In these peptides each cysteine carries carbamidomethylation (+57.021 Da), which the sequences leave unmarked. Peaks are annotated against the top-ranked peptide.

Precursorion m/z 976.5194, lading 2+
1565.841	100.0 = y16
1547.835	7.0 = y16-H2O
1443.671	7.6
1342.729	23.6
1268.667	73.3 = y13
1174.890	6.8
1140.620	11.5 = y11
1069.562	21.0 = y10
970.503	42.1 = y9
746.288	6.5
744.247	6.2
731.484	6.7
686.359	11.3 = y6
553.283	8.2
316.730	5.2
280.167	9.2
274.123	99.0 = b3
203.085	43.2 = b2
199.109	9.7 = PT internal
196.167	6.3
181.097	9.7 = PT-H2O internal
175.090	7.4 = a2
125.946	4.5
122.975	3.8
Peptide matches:
1) AMALPTVGAAVGQVGAFYTK, probability 90%
Modified residues: none
Elemental formula: C89H142N22O25S
Calculated mass: 1951.0237 Da
Error: +0.3 ppm
Explained intensity: 82%
Bonds covered: 8 of 19
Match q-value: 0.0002
Protein: Lipid storage droplets surface-binding protein 2 isoform X1 (LOC113493424, A0A7E5VFY4)
Protein positions: 19-38
Stretches of unproven order: A1-M2, P5-V7, G8-A9, G12-V14, G15-K20

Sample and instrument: Species in the dataset: Spodoptera frugiperda and Trichoplusia ni. Recorded for this sample: strain: High Five; material: cells; extract: tryptic peptides, high pH reversed-phase prefractionated; method: MaxQuant Andromeda peak list, HCD FTMS. Enzymatic digestion was performed using trypsin. The software merged each recognised isotope cluster into one peak at charge 1.